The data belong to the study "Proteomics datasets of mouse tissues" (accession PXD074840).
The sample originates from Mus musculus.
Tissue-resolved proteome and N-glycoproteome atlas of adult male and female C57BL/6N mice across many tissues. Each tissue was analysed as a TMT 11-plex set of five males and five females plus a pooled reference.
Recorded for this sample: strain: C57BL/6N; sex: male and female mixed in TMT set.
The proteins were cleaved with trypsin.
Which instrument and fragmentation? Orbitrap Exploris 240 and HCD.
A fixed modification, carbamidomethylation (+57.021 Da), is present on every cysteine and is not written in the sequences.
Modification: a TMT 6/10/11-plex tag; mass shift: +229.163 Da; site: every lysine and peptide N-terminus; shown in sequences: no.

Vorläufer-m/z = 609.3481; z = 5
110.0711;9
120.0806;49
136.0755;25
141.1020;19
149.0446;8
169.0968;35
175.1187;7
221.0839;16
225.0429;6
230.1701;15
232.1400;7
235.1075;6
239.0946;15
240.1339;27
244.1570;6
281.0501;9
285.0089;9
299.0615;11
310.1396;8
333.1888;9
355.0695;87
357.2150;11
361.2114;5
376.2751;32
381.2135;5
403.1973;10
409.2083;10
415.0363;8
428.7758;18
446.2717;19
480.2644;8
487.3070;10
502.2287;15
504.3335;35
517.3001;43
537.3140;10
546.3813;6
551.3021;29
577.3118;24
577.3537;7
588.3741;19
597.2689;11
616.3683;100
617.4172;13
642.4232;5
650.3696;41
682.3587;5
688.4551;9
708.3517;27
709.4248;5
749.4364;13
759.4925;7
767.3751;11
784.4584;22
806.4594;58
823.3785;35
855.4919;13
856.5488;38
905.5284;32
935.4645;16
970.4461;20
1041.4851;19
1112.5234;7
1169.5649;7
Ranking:
1) SYAVVGVPPDVMGIGPAYAIPAALQK (prob. 0.90)
PTMs: only the fixed ones
Theoretical neutral mass: 3041.7029 Da
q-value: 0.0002
Measured neutral mass: 3041.704 Da
Marked peaks: 376.2751 is y1 | 504.3335 is y2 | 617.4172 is y3 | 688.4551 is y4 | 759.4925 is y5 | 856.5488 is y6 | 428.7758 is y6++ | 480.2644 is b2 | 551.3021 is b3 | 650.3696 is b4 | 749.4364 is b5 | 806.4594 is b6 | 905.5284 is b7 | 487.3070 is y2-NH3 | 244.1570 is y2-NH3++ | 240.1339 is int PAA | 310.1396 is int PPD | 403.1973 is int PAYA | 409.2083 is int VPPD | 597.2689 is int PPDVMG | 136.0755 is immonium Y | 230.1701 is tag ion